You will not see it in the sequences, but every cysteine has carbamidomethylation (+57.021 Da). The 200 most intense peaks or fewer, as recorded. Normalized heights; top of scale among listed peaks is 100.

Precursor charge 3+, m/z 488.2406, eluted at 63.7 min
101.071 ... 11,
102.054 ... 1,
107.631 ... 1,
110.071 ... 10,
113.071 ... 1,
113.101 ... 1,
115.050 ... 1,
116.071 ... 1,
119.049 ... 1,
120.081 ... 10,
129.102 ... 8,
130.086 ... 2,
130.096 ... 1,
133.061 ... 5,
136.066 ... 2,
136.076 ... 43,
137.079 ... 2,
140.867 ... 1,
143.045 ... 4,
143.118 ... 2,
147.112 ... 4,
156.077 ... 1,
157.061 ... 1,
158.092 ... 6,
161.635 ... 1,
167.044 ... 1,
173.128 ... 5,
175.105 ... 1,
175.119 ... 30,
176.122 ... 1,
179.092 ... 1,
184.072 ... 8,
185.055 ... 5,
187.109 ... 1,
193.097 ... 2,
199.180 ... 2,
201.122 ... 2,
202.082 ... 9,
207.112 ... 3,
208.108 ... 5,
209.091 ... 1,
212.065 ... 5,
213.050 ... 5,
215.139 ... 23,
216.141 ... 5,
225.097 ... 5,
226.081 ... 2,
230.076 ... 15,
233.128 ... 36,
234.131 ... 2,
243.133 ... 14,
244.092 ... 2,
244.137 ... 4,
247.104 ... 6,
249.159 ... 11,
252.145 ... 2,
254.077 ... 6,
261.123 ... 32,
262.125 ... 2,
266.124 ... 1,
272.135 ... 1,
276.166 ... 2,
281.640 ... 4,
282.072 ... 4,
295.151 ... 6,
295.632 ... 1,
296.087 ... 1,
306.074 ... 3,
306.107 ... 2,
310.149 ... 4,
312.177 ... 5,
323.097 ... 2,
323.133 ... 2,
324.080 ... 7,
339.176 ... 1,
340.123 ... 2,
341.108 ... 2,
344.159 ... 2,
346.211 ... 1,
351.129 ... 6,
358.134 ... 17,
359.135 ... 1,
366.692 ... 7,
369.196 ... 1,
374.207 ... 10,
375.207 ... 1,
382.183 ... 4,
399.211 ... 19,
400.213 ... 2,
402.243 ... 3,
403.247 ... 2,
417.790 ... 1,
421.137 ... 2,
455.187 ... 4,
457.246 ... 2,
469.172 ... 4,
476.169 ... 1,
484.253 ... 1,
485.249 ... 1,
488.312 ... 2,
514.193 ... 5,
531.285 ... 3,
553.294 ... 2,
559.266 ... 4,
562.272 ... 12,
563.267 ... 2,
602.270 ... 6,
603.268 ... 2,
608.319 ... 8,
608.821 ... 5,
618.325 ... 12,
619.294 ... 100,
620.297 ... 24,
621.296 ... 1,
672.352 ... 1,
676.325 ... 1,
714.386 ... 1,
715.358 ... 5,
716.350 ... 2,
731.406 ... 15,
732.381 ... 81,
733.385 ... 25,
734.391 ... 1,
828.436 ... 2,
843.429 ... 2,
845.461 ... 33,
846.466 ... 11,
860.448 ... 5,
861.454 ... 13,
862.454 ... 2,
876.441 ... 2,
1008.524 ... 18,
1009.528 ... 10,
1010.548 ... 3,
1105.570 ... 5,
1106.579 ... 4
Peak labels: 101.071 [immonium Q] | 110.071 [immonium H] | 136.076 [immonium Y] | 137.079 [immonium Y iso1] | 158.092 [y1-NH3] | 175.119 [y1] | 176.122 [y1 iso1] | 202.082 [a2] | 212.065 [b2-H2O] | 213.050 [b2-NH3] | 225.097 [int SH] | 230.076 [b2] | 233.128 [int PY-CO] | 234.131 [int PY-CO iso1] | 244.092 [int DQ] | 261.123 [int PY] | 262.125 [int PY iso1] | 281.640 [y4 2+] | 295.151 [y2-NH3] | 310.149 [y5 2+] | 312.177 [y2] | 340.123 [b3-H2O] | 341.108 [b3-NH3] | 358.134 [b3] | 359.135 [b3 iso1] | 366.692 [y6 2+] | 369.196 [y9 3+] | 374.207 [int PYI] | 375.207 [int PYI iso1] | 382.183 [y3-NH3] | 399.211 [y3] | 400.213 [y3 iso1] | 455.187 [b4] | 553.294 [y9 2+] | 562.272 [y4] | 602.270 [y5-NH3] | 603.268 [y5-NH3 iso1] | 608.319 [y10-H2O 2+] | 608.821 [y10-H2O 2+ iso1] | 619.294 [y5] | 620.297 [y5 iso1] | 621.296 [y5 iso2] | 715.358 [y6-NH3] | 732.381 [y6] | 733.385 [y6 iso1] | 734.391 [y6 iso2] | 828.436 [y7-NH3] | 845.461 [y7] | 846.466 [y7 iso1] | 1008.524 [y8] | 1009.528 [y8 iso1] | 1105.570 [y9] | 1106.579 [y9 iso1]
Best candidate: NDQPYILGYSHR, 0.99
PTMs: none
Molecular formula: C65H95N19O20
Theoretical neutral mass: 1461.7001 Da
Intensity explained: 70%
Backbone bonds with an ion: 10 of 11
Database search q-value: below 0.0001
Protein: C1q domain-containing protein (MEDL_33715, A0A8S3SJ05)
Position in protein: 206-217
Organism: Mytilus edulis
Observed mass: 1461.700 Da
Stretches of unproven order: N1-D2
Another precursor seems to contribute: IEISELNR (2+), giving 243.133 [b2] | 402.243 [y3] | 531.285 [y4] | 731.406 [y6] | 860.448 [y7]

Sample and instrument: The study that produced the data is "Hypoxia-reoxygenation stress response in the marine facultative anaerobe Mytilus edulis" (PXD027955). The biological source of the sample is Mytilus edulis. The sample: material: digestive gland mitochondria; extract: phosphoprotein enrichment; treatment: hypoxia-reoxygenation (10 min anoxia, 15 min reoxygenation). Proteins were subjected to digestion with trypsin. The instrument in this experiment was Q Exactive.